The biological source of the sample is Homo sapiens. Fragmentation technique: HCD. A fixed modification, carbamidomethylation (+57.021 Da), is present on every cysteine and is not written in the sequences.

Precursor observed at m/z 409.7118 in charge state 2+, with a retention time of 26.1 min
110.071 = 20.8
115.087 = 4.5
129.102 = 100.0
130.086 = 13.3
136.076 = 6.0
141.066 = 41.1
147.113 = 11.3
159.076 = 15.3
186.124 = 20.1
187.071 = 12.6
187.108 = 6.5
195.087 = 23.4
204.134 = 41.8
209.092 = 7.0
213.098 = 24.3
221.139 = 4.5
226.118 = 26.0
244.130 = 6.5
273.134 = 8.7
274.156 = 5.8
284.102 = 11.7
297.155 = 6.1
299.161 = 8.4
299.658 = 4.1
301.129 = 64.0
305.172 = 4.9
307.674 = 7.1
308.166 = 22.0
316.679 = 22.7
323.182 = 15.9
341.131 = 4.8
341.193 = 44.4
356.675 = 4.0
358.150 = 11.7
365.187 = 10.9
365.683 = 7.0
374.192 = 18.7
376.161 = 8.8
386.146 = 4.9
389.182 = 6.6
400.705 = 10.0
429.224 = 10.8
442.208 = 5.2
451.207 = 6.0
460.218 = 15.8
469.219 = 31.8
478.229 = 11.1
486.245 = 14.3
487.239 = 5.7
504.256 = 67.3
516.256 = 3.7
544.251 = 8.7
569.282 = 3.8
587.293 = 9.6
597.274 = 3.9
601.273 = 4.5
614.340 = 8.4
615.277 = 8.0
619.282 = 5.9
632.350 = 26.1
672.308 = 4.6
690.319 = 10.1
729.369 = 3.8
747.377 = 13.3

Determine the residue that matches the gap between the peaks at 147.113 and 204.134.
The interval measures 57.021 and matches glycine (G), residue mass 57.021.

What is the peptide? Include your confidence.
- ADKYHGK: 99%

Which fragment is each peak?
imm. H 110.071, y1-H2O 129.102, y1-NH3 130.086, imm. Y 136.076, y1 147.113, a2 159.076, y2-H2O 186.124, b2 187.071, y2-NH3 187.108, internal HG 195.087, y2 204.134, internal DK 244.130, internal YH-CO 273.134, b3-H2O 297.155, internal YH 301.129, y5-NH3²⁺ 308.166, y5²⁺ 316.679, y3-H2O 323.182, y3 341.193, internal YHG 358.150, y6-H2O²⁺ 365.187, y6-NH3²⁺ 365.683, y6²⁺ 374.192, prec-H2O²⁺ 400.705, internal KYH 429.224, b4-H2O 460.218, b4 478.229, y4-H2O 486.245, y4 504.256, internal DKYH 544.251, b5-H2O 597.274, y5 632.350, b6 672.308, y6-H2O 729.369, y6 747.377

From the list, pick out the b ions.
b2, b4 and b6.